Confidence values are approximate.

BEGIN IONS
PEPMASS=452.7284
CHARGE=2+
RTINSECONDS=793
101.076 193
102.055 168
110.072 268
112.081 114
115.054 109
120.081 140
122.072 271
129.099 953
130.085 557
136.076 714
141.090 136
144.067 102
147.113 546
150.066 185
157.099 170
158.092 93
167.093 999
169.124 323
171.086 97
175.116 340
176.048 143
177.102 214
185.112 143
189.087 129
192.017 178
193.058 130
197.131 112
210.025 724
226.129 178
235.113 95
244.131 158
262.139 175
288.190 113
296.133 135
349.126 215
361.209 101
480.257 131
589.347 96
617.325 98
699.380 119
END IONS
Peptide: H[Carbamidomethyl]TLAYDK [0.35] / [Carbamidomethyl]-HTLAYDK [0.30]
Measured neutral mass: 903.442 Da
Ions assigned (first sequence): a1 167.093; Y immonium 136.076; y1-NH3 130.085; y1 147.113; H immonium 110.072; y2 262.139; y2-H2O 244.131; b2 296.133; b4 480.257

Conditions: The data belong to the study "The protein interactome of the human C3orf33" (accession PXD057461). The sample material stems from Homo sapiens. The study maps the protein interaction partners of the poorly characterised human protein C3orf33. U2OS cells stably expressing C3orf33 with an N-terminal or C-terminal 3xFlag tag were used for anti-Flag affinity purification followed by mass spectrometry. The sample: strain: U2OS; material: cells; genotype: stable expression of 3xFlag-tagged C3orf33; treatment: anti-Flag affinity purification; medium: DMEM high glucose with 10% FBS; extract: anti-Flag bead eluate (3xFlag peptide competition). Enzymatic digestion was performed using trypsin. The data come from Q Exactive.